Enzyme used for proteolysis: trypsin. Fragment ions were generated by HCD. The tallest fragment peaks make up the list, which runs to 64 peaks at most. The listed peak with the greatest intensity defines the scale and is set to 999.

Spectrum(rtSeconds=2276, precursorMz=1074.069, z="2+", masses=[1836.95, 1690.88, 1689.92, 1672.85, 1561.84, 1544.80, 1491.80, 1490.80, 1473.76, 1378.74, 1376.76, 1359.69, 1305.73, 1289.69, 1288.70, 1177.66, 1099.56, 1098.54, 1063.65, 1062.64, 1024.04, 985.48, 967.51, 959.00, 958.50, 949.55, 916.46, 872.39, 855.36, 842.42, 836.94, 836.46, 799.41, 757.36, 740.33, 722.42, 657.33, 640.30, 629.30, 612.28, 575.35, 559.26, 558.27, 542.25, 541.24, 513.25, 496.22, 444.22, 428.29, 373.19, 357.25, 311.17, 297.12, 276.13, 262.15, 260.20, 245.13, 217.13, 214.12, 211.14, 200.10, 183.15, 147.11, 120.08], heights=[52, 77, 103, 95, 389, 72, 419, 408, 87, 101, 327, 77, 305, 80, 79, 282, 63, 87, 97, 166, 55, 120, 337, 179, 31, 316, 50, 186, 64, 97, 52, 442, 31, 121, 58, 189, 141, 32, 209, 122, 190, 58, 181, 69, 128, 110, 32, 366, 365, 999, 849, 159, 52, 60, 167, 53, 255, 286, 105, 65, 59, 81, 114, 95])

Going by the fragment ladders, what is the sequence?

The precursor appears at m/z 1074.069 with charge 2+; its neutral mass is 2146.123 Da.

y-ion series, C-terminus onward, starting at 19.018 (water plus a proton):
y1 147.11: +128.09 = K
y2 260.20: +113.09 = L/I
y3 357.25: +97.05 = P
y4 428.29: +71.04 = A
y5 575.35: +147.06 = F
y6 722.42: +147.07 = F
y7 836.46: +114.04 = N
y8 949.55: +113.09 = L/I
y9 1062.64: +113.09 = L/I
y10 1177.66: +115.02 = D
y11 1305.73: +128.07 = Q
y12 1376.76: +71.03 = A
y13 1490.80: +114.04 = N
y14 1561.84: +71.04 = A
Taking the last y ion from MH+ leaves 585.29 = residues not identified by this step

For the b series, read from the N-terminus and start from a proton (1.007):
b2 214.12: +213.11 = a gap, perhaps G + R, or N + V
b3 311.17: +97.05 = P
b 657.33: +346.16 = residues not identified by this step
b 842.42: +185.09 = a gap, perhaps A + N, or G + Q

Across the two ladders, b 311.17 to the complement of y 1561.84: 275.13 = a gap, perhaps F + Q, or K + M(+15.99)

Putting the steps together: [gap 213.11]P[gap 275.13]ANAQDLLNFFAPLK. This is not a full sequence. Mass does not tell L from I, so L stands for either.

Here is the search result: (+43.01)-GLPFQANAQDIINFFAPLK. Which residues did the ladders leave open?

(+43.01)-GL weighs 213.111, for the gap of 213.11.
FQ weighs 275.127, for the gap of 275.13.
Its calculated mass is 2146.121 Da, and the precursor gives 2146.123.

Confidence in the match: 99%
Annotation: y1 +K at 147.11, y2 +L at 260.20, y3 +P at 357.25, y4 +A at 428.29, y5 +F at 575.35, y6 +F at 722.42, y7 +N at 836.46, y8 +I at 949.55, y9 +I at 1062.64, y10 +D at 1177.66, y11 +Q at 1305.73, y12 +A at 1376.76, y13 +N at 1490.80, y14 +A at 1561.84, y16 +FQ at 1836.95, y17++ +P at 967.51, y18++ +L at 1024.04, b2 +(+43.01)-GL at 214.12, b3 +P at 311.17, b6 +FQA at 657.33, b8 +NA at 842.42, y11-NH3 at 1288.70, y13-NH3 at 1473.76, y14-NH3 at 1544.80, y15-NH3 at 1672.85, y15-NH3++ at 836.94, y17-H2O++ at 958.50, y17-NH3++ at 959.00, internal-LP-CO at 183.15, internal-QA at 200.10, internal-LP at 211.14, internal-PF-CO at 217.13, internal-PF at 245.13, internal-FQ at 276.13, internal-PFQ at 373.19, internal-PFQA at 444.22, internal-PFQAN at 558.27, internal-PFQANA at 629.30, imm(F) at 120.08, y11-NH3 isotope at 1289.69, y13 isotope at 1491.80